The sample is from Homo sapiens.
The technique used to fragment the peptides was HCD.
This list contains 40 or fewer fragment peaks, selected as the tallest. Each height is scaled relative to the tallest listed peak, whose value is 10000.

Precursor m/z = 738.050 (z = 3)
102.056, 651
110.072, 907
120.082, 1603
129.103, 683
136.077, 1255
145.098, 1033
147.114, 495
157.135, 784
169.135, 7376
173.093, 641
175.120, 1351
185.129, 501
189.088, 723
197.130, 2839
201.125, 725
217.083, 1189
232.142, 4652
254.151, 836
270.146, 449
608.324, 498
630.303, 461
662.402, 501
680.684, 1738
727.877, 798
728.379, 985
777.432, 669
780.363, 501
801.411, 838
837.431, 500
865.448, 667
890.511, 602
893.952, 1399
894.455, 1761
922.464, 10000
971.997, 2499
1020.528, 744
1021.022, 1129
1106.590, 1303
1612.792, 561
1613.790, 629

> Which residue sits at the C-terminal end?
Arginine, written R.

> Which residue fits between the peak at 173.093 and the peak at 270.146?
Measured gap 97.053 versus residue mass 97.053: a match to proline (P).

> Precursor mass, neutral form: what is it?
2211.128 Da; that is (m/z − 1.00728) times 3.

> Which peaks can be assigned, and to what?
102.056 → Imm-E
120.082 → Imm-F
145.098 → a2
169.135 → PV-28 internal
173.093 → b2
175.120 → y1
197.130 → PV internal
232.142 → y2
254.151 → PVG internal
270.146 → b3
630.303 → y5
680.684 → y19^3
727.877 → y12^2
728.379 → y12^2 13C
801.411 → y13^2
837.431 → b10-18
865.448 → y15^2
893.952 → y16^2
894.455 → y16^2 13C
922.464 → y17^2
971.997 → y18^2
1020.528 → y19^2
1021.022 → y19^2 13C

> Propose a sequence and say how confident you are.
TAPVGGGAFPTIVEREPWDGR, probability 99%